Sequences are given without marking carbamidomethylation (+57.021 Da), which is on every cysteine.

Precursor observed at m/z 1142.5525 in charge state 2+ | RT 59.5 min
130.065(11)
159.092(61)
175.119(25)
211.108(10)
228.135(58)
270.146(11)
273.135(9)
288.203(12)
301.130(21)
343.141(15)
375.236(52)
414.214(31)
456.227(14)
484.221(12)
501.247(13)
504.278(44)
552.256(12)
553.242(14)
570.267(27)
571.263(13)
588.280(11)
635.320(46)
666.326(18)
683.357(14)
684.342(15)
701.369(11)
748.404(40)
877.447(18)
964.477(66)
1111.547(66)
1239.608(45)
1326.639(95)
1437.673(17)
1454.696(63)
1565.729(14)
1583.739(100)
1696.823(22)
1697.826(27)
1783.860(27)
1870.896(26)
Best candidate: LNWSSIEQSQFSELMESLR, 0.99
Modified residues: none
Molecular formula: C99H154N26O34S
Matched intensity: 91%
Backbone bonds with an ion: 17 of 18
Protein: Forkhead box protein J2 (FOXJ2, Q9P0K8)
Taxon: Homo sapiens
Order not fixed by the main ion series: L1-N2
Fragment assignments:
159.092 → Imm-W
175.119 → y1
211.108 → b2-NH3
228.135 → b2
273.135 → int. NW-CO
288.203 → y2
301.130 → int. NW
375.236 → y3
414.214 → b3
484.221 → b4-NH3
501.247 → b4
504.278 → y4
570.267 → b5-H2O
588.280 → b5
635.320 → y5
683.357 → b6-H2O
684.342 → b6-NH3
701.369 → b6
748.404 → y6
877.447 → y7
964.477 → y8
1111.547 → y9
1239.608 → y10
1326.639 → y11
1437.673 → y12-NH3
1454.696 → y12
1565.729 → y13-H2O
1583.739 → y13
1696.823 → y14
1697.826 → y14 isotope
1783.860 → y15
1870.896 → y16

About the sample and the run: Biological source: Homo sapiens. The enzyme used for digestion was trypsin. Fragmentation technique: HCD.